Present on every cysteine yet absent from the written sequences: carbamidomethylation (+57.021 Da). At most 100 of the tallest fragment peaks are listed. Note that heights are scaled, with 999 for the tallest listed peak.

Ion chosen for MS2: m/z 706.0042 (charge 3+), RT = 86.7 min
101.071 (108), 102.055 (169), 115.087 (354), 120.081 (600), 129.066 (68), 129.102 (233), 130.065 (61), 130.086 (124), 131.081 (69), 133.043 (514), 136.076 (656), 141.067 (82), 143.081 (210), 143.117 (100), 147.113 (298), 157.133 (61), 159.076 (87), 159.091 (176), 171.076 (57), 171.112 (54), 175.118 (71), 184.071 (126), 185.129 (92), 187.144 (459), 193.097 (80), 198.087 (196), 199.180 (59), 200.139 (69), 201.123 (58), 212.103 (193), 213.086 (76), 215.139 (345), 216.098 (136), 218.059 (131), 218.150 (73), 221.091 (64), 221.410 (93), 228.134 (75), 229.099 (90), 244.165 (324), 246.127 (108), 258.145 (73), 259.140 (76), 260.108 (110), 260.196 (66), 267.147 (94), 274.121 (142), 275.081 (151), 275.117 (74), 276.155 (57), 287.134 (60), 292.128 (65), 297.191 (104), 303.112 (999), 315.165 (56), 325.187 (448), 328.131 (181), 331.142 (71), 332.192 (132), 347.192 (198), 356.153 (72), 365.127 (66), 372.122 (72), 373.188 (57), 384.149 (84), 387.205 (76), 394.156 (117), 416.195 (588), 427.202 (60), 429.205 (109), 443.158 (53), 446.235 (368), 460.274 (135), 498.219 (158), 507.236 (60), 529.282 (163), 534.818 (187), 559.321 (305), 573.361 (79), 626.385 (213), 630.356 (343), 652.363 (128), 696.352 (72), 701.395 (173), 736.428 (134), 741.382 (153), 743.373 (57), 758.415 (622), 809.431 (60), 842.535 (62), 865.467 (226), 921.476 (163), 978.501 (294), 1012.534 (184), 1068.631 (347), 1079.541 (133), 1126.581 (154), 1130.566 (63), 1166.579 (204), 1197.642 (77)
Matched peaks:
101.071: GA-CO internal
115.087: a1
120.081: immonium F
129.066: GA internal
129.102: y1-H2O
130.086: y1-NH3
131.081: TG-CO internal
133.043: immonium C(cam)
136.076: immonium Y
141.067: TG-H2O internal
143.081: b1
143.117: LG-CO internal
147.113: y1
157.133: AI-CO internal
159.076: TG internal
171.112: LG internal
185.129: AI internal
193.097: GY-CO internal
200.139: y2-H2O
201.123: y2-NH3
218.059: GC internal
218.150: y2
221.091: GY internal
228.134: IN internal
246.127: CL-CO internal
274.121: CL internal
275.081: GCG internal
275.117: a2
292.128: GFS internal
303.112: b2
315.165: y3-NH3
331.142: LGC internal
332.192: y3
365.127: CGF internal
387.205: CLL internal
416.195: b3
429.205: y4-NH3
446.235: y4
529.282: b4
559.321: y5
630.356: y6
701.395: y7
741.382: y8-NH3
758.415: y8
921.476: y9
978.501: y10
1079.541: y11
1166.579: y12
Sequence: (carb)-VCLLGCGFSTGYGAAINNAK
Probability: 0.99
Chemical formula: C90H142N26O29S2
Bond coverage: 16 of 19
Protein match: All-trans-retinol dehydrogenase [NAD(+)] ADH4 (ADH4, P08319)
Protein's organism: Homo sapiens

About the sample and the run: In terms of species, the sample is from Homo sapiens. Conditions of this sample: material: liver tissue; method: LC-MS/MS, Q Exactive HF. Peptides were produced with trypsin as the protease. Note that fragmentation was by HCD.